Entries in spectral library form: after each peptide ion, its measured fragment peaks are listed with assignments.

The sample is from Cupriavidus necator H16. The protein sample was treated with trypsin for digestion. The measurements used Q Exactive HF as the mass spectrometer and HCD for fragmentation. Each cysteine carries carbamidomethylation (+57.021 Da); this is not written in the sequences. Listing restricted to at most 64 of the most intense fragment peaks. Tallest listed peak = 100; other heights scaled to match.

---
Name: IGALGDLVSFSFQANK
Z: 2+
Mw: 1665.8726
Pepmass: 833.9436
mz: [120.081,129.102,147.113,157.134,171.113,175.119,185.129,185.165,195.088,197.129,213.160,227.176,242.150,261.156,271.177,286.140,288.203,299.171,310.212,326.244,327.239,332.193,341.218,355.234,357.177,371.229,384.260,385.209,390.235,396.188,399.223,414.198,443.224,454.303,460.252,481.277,499.289,509.272,511.325,527.283,607.320,608.334,612.373,626.352,640.366,694.352,739.437,841.420,853.454,872.521,928.453,943.558,1027.521,1042.638,1094.649,1099.647,1140.606,1170.683,1227.706,1255.633,1312.655,1340.791,1425.738,1553.796]
intensity: [9.1,10.5,7.6,7.5,44.4,5.1,5.3,8.6,14.0,17.4,29.1,4.8,89.7,10.9,5.4,20.8,5.1,14.7,7.1,19.9,25.5,17.9,6.9,10.2,8.4,5.0,7.0,5.7,7.8,10.8,5.6,15.0,6.8,7.2,15.8,8.0,7.6,13.9,5.0,25.9,14.0,5.3,7.8,12.1,9.2,26.4,4.9,23.1,8.0,15.0,100.0,20.8,58.2,4.6,15.4,17.4,25.9,5.6,21.3,18.9,63.5,8.2,9.3,4.8]
assignment: ["Imm-F","y1-18","y1","AL-28 internal","b2",null,"AL internal","LV-28 internal",null,null,"LV internal",null,"b3","y2",null,"LGD internal",null,"GALG internal",null,null,"a4","y3",null,"b4","ALGD internal",null,null,"GDLV internal",null,null,"LGDL internal",null,"y4-17",null,"y4",null,"a6","b6-18",null,"b6","y5",null,"a7",null,"b7","y6","b8","y7",null,null,"y8",null,"y9",null,null,null,"y10",null,null,"y11","y12",null,"y13","y15"]
Est. probability: 99%